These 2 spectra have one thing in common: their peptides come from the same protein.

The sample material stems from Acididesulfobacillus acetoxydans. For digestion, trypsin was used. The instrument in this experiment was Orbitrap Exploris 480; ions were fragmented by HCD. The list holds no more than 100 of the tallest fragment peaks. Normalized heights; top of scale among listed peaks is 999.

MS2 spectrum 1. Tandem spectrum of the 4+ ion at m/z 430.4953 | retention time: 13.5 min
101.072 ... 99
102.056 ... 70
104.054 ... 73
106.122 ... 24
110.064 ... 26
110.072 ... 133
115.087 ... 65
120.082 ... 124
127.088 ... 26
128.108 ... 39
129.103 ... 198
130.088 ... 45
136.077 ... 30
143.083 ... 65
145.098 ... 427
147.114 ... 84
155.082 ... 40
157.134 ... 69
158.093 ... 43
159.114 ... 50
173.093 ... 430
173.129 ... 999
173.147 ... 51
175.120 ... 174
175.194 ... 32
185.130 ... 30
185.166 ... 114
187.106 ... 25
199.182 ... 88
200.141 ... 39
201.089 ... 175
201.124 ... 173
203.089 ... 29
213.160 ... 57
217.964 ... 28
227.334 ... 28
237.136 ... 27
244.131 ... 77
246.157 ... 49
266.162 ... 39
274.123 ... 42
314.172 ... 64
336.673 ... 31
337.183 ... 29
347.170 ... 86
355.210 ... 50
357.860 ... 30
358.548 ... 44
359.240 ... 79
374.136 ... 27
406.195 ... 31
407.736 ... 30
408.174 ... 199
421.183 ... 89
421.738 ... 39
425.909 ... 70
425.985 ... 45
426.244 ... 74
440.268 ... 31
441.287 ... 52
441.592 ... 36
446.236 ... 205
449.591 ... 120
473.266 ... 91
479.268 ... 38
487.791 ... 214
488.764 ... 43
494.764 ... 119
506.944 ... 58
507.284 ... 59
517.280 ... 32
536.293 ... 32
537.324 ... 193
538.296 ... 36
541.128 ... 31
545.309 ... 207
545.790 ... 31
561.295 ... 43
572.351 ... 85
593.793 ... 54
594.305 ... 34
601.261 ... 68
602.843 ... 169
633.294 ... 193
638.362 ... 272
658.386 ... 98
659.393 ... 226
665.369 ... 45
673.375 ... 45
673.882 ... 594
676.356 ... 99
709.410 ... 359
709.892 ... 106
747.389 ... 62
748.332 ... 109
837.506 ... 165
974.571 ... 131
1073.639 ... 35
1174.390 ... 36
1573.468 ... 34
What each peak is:
175.120  y1
246.157  y2
359.240  y3
572.351  y5
709.410  y6
355.210  y6^2
837.506  y7
974.571  y8
487.791  y8^2
1073.639  y9
537.324  y9^2
358.548  y9^3
602.843  y10^2
638.362  y11^2
425.909  y11^3
673.882  y12^2
449.591  y12^3
473.266  y13^3
506.944  y14^3
201.124  b2
158.093  y1-NH3
441.287  y4-NH3
479.268  y8-NH3^2
665.369  y12-NH3^2
173.129  a2
425.985  precursor-H2O^4
426.244  precursor-NH3^4
115.087  int AA-CO
143.083  int AA
145.098  int TA-CO
155.082  int TA-H2O
157.134  int IA-CO
173.093  int TA
185.130  int IA
185.166  int VI-CO
213.160  int VI
237.136  int VH
244.131  int TAA
266.162  int HK
274.123  int AAM
104.054  imm(M)
110.072  imm(H)
What it could be:
- SITAAAMVHKHNVIAR (confidence 99%)

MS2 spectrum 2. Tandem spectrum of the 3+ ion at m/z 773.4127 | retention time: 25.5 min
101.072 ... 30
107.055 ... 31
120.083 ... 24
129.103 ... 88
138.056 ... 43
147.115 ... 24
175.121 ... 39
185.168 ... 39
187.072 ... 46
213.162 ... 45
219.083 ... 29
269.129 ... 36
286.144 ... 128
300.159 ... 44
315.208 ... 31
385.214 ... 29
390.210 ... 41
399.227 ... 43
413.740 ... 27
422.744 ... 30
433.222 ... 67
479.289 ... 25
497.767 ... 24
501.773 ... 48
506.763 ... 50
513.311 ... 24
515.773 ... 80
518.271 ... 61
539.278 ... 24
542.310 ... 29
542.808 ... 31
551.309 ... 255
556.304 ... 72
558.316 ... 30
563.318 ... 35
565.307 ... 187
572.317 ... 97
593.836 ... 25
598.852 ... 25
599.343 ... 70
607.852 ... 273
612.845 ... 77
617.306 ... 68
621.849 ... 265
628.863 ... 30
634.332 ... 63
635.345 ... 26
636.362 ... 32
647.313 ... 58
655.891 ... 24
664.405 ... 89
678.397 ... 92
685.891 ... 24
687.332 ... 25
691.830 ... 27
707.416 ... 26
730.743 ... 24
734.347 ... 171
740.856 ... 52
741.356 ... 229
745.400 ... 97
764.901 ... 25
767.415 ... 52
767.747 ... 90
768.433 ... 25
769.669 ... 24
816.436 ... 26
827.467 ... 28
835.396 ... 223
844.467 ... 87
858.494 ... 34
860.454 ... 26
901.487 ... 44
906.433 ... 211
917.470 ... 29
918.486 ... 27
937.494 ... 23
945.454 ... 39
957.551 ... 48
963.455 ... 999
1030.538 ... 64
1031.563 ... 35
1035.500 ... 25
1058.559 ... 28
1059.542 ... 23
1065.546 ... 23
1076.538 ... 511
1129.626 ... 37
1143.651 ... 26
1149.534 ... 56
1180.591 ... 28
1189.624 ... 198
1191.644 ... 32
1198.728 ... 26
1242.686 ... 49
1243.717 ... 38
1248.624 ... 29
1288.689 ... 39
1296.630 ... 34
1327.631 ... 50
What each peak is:
175.121  y1
390.210  y4
518.271  y5
647.313  y6
734.347  y7
835.396  y8
906.433  y9
963.455  y10
1076.538  y11
1189.624  y12
1288.689  y13
433.222  b3
617.306  b5
745.400  b6
844.467  b7
422.744  b7^2
901.487  b8
1030.538  b9
515.773  b9^2
565.307  b10^2
1242.686  b11
621.849  b11^2
678.397  b12^2
269.129  b2-NH3
506.763  b9-H2O^2
556.304  b10-H2O^2
612.845  b11-H2O^2
767.415  precursor-H2O^3
185.168  int VI-CO
187.072  int GE
213.162  int VI
399.227  int GEVI
101.072  imm(Q)
120.083  imm(F)
767.747  precursor-H2O^3 iso1
What it could be:
- ERFPSKVGEVILGATSEQGGTR (confidence 99%)

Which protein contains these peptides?
CO dehydrogenase/acetyl-CoA synthase delta subunit (DEACI_1301, A0A8S0Y3A1).

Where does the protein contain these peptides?
ERFPSKVGEVILGATSEQGGTR (8-29), SITAAAMVHKHNVIAR (171-186).

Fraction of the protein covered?
38 of 324 residues (12%).